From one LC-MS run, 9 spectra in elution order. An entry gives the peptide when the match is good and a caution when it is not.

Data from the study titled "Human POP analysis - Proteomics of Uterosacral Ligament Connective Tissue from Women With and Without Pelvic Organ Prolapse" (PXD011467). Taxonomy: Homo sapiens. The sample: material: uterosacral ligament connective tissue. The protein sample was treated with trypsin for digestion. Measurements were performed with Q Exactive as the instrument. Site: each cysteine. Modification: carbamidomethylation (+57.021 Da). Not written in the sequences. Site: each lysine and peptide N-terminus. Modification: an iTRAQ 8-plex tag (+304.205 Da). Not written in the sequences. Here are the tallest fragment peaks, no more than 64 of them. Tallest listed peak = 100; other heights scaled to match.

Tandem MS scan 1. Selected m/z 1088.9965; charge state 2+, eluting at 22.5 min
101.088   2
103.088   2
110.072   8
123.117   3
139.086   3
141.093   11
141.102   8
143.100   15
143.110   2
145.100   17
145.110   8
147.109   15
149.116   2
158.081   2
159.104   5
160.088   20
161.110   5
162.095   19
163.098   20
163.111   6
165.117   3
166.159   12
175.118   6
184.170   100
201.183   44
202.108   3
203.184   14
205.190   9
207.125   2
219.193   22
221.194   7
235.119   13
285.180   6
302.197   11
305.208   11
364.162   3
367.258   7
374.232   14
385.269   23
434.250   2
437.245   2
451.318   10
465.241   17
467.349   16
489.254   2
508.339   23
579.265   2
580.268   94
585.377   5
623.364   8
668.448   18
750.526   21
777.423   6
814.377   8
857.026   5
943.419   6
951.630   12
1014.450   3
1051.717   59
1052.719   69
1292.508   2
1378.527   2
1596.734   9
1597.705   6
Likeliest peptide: CDPHEATCYDDGK picked at isotope +1
ID confidence: 99%
Modified residues: only the fixed ones; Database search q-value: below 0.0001; Taxon: Homo sapiens; Order not shown by the fragments: P3-H4, T7-D10
Annotated peaks:
* 451.318 = y1
* 508.339 = y2
* 623.364 = y3
* 1596.734 = y11
* 465.241 = b1
* 580.268 = b2
* 814.377 = b4
* 943.419 = b5
* 1014.450 = b6
* 437.245 = a1
* 364.162 = int PHE
* 110.072 = immonium H
* 305.208 = whole tag

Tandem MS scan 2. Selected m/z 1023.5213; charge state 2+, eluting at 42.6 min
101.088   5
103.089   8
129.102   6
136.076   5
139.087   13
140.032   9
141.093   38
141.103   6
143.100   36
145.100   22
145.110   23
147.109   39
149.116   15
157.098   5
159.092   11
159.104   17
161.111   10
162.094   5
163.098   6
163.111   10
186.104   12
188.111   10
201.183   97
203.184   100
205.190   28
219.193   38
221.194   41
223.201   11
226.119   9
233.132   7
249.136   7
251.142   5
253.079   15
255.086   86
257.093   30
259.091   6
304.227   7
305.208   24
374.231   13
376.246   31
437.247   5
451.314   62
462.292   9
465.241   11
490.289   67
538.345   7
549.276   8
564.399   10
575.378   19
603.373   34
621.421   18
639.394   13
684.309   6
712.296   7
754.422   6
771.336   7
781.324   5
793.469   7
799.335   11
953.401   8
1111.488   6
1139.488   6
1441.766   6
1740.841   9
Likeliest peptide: CSCSPGWIGDGIK picked at isotope +1
ID confidence: 90%
Modified residues: only the fixed ones; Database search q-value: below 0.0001; Taxon: Homo sapiens; Order not shown by the fragments: S2-C3, P5-G6, G9-D10
Annotated peaks:
* 451.314 = y1
* 564.399 = y2
* 621.421 = y3
* 793.469 = y5
* 465.241 = b1
* 712.296 = b3
* 799.335 = b4
* 953.401 = b6
* 1139.488 = b7
* 781.324 = b4-H2O
* 437.247 = a1
* 684.309 = a3
* 771.336 = a4
* 1111.488 = a7
* 159.092 = immonium W

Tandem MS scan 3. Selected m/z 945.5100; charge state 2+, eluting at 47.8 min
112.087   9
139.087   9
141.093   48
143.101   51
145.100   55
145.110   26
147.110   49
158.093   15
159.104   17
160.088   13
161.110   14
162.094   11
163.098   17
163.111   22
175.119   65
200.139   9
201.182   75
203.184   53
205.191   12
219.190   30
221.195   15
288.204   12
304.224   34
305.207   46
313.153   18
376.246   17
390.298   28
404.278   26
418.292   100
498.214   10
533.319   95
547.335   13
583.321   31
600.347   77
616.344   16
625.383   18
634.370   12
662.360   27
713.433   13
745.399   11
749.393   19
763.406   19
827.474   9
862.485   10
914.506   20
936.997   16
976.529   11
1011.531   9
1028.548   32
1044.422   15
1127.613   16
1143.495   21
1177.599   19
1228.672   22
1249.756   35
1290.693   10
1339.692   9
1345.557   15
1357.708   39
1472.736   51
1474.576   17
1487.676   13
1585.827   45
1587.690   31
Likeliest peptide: IDETVNSNIPTNLR
ID confidence: 99%
Modified residues: only the fixed ones; Precursor mass error: -5.6 ppm; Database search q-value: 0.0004; Taxon: Homo sapiens; Cleavage: one end was not made by the enzyme; Order not shown by the fragments: P10-N12
Annotated peaks:
* 175.119 = y1
* 288.204 = y2
* 600.347 = y5
* 713.433 = y6
* 827.474 = y7
* 914.506 = y8
* 1028.548 = y9
* 1127.613 = y10
* 1228.672 = y11
* 1357.708 = y12
* 1472.736 = y13
* 418.292 = b1
* 533.319 = b2
* 662.360 = b3
* 763.406 = b4
* 862.485 = b5
* 976.529 = b6
* 1177.599 = b8
* 1290.693 = b9
* 158.093 = y1-NH3
* 583.321 = y5-NH3
* 1011.531 = y9-NH3
* 1339.692 = y12-H2O
* 745.399 = b4-H2O
* 390.298 = a1
* 634.370 = a3
* 936.997 = parent-NH3(2+)
* 313.153 = int PTN
* 112.087 = immonium R-NH3

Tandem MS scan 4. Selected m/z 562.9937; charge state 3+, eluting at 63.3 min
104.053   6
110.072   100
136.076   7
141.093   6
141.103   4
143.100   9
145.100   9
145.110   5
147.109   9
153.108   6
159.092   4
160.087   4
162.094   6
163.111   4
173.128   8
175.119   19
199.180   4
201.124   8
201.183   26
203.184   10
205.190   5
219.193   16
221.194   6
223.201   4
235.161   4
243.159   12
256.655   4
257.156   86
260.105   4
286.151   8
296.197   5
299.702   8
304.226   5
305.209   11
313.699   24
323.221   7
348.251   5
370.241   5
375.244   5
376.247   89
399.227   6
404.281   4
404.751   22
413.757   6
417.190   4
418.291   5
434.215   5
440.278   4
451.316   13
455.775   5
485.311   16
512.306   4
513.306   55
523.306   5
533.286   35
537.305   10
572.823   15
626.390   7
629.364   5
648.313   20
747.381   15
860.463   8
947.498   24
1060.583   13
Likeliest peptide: AHLLSLVDVMQR picked at isotope +1
ID confidence: 99%
Modified residues: only the fixed ones; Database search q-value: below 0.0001; Taxon: Homo sapiens; Order not shown by the fragments: M10-Q11
Annotated peaks:
* 175.119 = y1
* 434.215 = y3
* 533.286 = y4
* 648.313 = y5
* 747.381 = y6
* 860.463 = y7
* 947.498 = y8
* 1060.583 = y9
* 376.247 = b1
* 513.306 = b2
* 257.156 = b2(2+)
* 626.390 = b3
* 313.699 = b3(2+)
* 370.241 = b4(2+)
* 413.757 = b5(2+)
* 286.151 = y2-NH3
* 417.190 = y3-NH3
* 404.751 = b5-H2O(2+)
* 348.251 = a1
* 485.311 = a2
* 173.128 = int LS-CO
* 201.124 = int LS
* 260.105 = int MQ
* 104.053 = immonium M
* 110.072 = immonium H

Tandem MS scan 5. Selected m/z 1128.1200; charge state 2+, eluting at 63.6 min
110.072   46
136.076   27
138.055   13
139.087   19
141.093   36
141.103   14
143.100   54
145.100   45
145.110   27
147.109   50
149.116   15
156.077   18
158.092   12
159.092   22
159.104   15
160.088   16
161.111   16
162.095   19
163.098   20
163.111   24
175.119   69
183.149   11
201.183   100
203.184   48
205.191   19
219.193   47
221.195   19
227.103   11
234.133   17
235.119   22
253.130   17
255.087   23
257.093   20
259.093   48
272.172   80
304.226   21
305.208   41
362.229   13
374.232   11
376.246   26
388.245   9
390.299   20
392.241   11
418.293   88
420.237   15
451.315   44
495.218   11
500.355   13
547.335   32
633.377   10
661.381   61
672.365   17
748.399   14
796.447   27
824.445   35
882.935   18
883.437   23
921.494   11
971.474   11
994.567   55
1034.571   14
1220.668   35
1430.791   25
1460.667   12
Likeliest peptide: LENYPIPEPGPNEVLLR picked at isotope +1
ID confidence: 99%
Modified residues: only the fixed ones; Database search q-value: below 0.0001; Taxon: Homo sapiens; Order not shown by the fragments: P7-E8, P9-E13, V14-L16
Annotated peaks:
* 175.119 = y1
* 500.355 = y4
* 994.567 = y9
* 1220.668 = y11
* 1430.791 = y13
* 418.293 = b1
* 547.335 = b2
* 661.381 = b3
* 824.445 = b4
* 921.494 = b5
* 1034.571 = b6
* 158.092 = y1-NH3
* 390.299 = a1
* 633.377 = a3
* 796.447 = a4
* 495.218 = int PGPNE
* 136.076 = immonium Y

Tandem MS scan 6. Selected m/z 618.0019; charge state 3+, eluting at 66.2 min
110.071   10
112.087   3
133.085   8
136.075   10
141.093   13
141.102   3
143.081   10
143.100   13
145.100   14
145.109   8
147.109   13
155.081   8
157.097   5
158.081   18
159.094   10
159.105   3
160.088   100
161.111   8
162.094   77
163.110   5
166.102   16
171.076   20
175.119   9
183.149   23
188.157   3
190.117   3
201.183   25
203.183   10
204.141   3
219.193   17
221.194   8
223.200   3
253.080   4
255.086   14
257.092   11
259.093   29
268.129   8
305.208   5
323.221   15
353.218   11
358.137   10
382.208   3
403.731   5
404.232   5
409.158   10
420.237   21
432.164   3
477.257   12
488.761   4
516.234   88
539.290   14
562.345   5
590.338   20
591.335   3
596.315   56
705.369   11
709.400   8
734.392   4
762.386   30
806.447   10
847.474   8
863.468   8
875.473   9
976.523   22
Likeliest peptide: LN[Deamidated]LETTLQESTAAR
ID confidence: 25%
Alternative assignments: LNLETTLQESTAAR picked at isotope +1 (confidence 5%); none of these (confidence 70%)
The extra dalton could be deamidation or an isotope peak.
Annotated peaks under the best match:
* 159.105 = y3(2+)
* 762.386 = y7
* 875.473 = y8
* 976.523 = y9
* 488.761 = y9(2+)
* 539.290 = y10(2+)

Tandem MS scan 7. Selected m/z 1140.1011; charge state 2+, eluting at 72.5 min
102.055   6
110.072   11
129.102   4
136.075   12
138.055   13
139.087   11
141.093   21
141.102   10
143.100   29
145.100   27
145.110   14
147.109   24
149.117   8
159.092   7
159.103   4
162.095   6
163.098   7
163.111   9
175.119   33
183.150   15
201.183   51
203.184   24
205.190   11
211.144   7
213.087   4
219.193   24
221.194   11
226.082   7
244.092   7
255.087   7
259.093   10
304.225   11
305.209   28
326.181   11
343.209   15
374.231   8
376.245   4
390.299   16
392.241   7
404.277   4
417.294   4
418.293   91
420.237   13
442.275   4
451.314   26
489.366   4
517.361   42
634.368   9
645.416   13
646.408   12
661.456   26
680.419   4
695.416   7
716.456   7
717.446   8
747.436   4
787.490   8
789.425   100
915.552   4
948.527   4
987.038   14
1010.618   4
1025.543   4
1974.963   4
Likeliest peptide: LVQAAQMLQ[Deamidated]SDPYSVPAR
ID confidence: 65%
Alternative assignments: LVQAAQMLQSDPYSVPAR picked at isotope +1 (confidence 20%); none of these (confidence 15%)
Annotated peaks under the best match:
* 175.119 = y1
* 343.209 = y3
* 442.275 = y4
* 789.425 = y7
* 418.293 = b1
* 517.361 = b2
* 645.416 = b3
* 716.456 = b4
* 787.490 = b5
* 915.552 = b6
* 326.181 = y3-NH3
* 390.299 = a1
* 489.366 = a2
* 136.075 = immonium Y
* 305.209 = whole tag

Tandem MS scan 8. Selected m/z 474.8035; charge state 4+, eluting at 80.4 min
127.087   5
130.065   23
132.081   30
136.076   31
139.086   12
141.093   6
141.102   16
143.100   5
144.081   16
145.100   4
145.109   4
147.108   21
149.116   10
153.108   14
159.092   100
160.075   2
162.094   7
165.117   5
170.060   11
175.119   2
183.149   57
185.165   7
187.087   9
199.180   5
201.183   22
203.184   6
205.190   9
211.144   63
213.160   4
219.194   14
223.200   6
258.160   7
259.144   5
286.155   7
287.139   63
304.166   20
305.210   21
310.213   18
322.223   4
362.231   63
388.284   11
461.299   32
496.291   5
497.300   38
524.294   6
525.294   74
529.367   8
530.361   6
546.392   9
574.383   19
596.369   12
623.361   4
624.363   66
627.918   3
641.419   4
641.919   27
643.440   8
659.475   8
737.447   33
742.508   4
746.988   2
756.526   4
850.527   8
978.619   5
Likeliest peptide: GYVIIKPLVWV picked at isotope +1
ID confidence: 99%
Modified residues: only the fixed ones; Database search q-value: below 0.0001; Taxon: Homo sapiens; Order not shown by the fragments: P7-L8, W10-V11
Annotated peaks:
* 304.166 = y2
* 362.231 = b1
* 525.294 = b2
* 624.363 = b3
* 737.447 = b4
* 850.527 = b5
* 641.919 = b6(2+)
* 746.988 = b8(2+)
* 286.155 = y2-H2O
* 497.300 = a2
* 596.369 = a3
* 183.149 = int PL-CO
* 185.165 = int VI-CO
* 211.144 = int PL
* 213.160 = int VI
* 310.213 = int PLV
* 496.291 = int PLVW
* 530.361 = int KP
* 546.392 = int IK
* 643.440 = int IKP
* 659.475 = int IIK
* 742.508 = int KPLV
* 756.526 = int IIKP
* 136.076 = immonium Y
* 159.092 = immonium W
* 305.210 = whole tag

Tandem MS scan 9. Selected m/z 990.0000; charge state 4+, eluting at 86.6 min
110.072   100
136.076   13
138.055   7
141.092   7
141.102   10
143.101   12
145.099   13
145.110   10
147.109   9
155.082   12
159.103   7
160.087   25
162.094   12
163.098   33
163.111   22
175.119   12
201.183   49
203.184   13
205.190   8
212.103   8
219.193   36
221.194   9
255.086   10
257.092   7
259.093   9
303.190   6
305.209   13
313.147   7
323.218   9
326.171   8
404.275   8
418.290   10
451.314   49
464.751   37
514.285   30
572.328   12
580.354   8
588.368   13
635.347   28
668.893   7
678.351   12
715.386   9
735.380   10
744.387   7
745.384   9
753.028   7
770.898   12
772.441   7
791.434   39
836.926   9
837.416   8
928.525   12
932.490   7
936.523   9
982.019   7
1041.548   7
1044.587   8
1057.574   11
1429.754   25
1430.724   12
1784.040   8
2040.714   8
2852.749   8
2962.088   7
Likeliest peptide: GMNALHVLEMSANPLDNN[Deamidated]GIEPGAFEGVTVFHIR picked at isotope +2
ID confidence: 50%
Alternative assignments: GMNALHVLEMSAN[Deamidated]PLDNNGIEPGAFEGVTVFHIR picked at isotope +2 (confidence 15%); GMNALHVLEMSANPLDNNGIEPGAFEGVTVFHIR picked at isotope +3 (confidence 10%); GMNALHVLEMSANPLDN[Deamidated]NGIEPGAFEGVTVFHIR picked at isotope +2 (confidence 10%)
The extra dalton could be deamidation or an isotope peak.
Taxon: Homo sapiens
Annotated peaks under the best match:
* 175.119 = y1
* 572.328 = y4
* 772.441 = y6
* 928.525 = y8
* 1057.574 = y9
* 1429.754 = y13
* 715.386 = y13(2+)
* 678.351 = b4
* 791.434 = b5
* 464.751 = b6(2+)
* 514.285 = b7(2+)
* 635.347 = b9(2+)
* 744.387 = b11(2+)
* 836.926 = b13(2+)
* 735.380 = b11-H2O(2+)
* 770.898 = b12-H2O(2+)
* 326.171 = int PLD
* 110.072 = immonium H
* 305.209 = whole tag